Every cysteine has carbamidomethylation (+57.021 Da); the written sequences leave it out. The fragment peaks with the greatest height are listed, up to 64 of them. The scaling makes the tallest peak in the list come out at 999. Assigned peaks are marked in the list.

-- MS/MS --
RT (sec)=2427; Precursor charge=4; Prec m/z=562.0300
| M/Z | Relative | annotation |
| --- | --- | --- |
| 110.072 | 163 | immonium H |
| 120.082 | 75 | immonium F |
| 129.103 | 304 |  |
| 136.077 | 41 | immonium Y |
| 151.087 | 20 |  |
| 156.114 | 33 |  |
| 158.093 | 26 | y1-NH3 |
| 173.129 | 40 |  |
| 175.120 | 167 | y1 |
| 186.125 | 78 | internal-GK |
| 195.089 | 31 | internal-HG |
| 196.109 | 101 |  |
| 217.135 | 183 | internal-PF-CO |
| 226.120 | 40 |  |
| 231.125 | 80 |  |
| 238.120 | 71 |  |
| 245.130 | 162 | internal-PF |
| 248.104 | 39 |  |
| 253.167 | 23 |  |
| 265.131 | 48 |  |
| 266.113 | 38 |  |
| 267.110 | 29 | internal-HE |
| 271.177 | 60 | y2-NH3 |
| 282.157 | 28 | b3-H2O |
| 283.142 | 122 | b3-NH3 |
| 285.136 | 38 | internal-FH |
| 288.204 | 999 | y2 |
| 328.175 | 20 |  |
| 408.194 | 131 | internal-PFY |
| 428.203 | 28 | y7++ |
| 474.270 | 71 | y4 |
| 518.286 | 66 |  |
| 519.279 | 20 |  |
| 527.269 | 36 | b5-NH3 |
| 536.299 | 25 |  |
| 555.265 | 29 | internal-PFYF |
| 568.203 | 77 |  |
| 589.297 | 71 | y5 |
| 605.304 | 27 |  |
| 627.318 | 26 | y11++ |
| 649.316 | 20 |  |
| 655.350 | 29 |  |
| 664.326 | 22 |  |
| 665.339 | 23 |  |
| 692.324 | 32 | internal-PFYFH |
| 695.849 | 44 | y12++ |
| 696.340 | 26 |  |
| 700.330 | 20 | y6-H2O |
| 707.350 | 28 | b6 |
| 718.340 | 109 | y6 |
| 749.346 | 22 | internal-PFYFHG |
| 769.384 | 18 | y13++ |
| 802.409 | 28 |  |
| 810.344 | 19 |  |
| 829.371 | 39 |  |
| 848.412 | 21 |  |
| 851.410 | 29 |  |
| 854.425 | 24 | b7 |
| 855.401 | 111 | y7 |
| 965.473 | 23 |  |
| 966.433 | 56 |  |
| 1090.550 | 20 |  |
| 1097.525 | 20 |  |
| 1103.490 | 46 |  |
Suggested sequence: NGKPFYFHGVNKHEDADIR selected as M+1
Probability: 0.90
Chemical formula: C101H146N30O29
Protein match: Beta-glucuronidase (GUSB, P08236)
Residues: 339-357
Precursor neutral mass: 2244.091 Da (M+1 peak)

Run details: organism=Homo sapiens. Tandem mass spectra were obtained by HCD.